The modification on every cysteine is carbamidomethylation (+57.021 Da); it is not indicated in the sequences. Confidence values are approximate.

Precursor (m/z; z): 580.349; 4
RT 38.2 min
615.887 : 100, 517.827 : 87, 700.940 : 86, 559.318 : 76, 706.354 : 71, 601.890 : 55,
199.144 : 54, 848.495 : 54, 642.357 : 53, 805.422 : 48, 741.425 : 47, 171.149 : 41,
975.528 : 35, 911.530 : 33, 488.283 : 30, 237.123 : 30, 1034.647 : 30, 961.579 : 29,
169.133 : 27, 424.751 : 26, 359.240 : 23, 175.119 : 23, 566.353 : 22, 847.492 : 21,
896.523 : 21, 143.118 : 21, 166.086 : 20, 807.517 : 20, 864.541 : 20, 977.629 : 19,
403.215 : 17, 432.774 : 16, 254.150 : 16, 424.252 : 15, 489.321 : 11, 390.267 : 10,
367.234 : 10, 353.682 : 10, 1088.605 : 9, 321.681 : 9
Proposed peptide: KLSKYSNPVAVIITQLTITTK
Estimated probability: 0.60
Close rivals: something else (confidence 0.40)
Neutral mass: 2317.367 Da
Fragment matches:
mz,ion
566.353,y10++
615.887,y11++
700.940,y13++
1088.605,b10+

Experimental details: Sample from Homo sapiens. Digestion protease: trypsin. Ions fragmented via HCD.